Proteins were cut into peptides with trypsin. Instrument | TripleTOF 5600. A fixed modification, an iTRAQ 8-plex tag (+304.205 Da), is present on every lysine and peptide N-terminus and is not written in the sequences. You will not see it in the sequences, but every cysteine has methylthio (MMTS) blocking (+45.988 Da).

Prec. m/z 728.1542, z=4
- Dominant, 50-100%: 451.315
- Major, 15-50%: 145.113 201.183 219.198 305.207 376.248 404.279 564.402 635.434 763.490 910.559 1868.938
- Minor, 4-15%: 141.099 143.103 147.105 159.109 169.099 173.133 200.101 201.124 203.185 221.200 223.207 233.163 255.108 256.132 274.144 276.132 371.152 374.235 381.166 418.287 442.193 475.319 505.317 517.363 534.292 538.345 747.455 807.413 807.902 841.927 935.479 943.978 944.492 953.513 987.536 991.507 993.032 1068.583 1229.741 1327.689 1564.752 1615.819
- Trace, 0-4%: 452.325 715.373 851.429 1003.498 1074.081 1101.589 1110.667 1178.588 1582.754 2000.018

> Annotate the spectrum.
451.315 y1, 564.402 y2, 635.434 y3, 763.490 y4, 910.559 y5, 1110.667 y7, 376.248 b1, 475.319 b2, 534.292 b7^2, 1327.689 b9, 807.413 b12^2, 943.978 b15^2, 2000.018 b16, 841.927 b13-H2O^2, 1868.938 b15-H2O, 935.479 b15-NH3^2, 991.507 b16-H2O^2, 200.101 int. QA, 201.124 int. VT, 276.132 int. FQ

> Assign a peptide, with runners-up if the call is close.
AVTGYRDPYTGQSVSLFQALK
Confidence: very strong, 99%

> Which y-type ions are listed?
y1, y2, y3, y4, y5 and y7.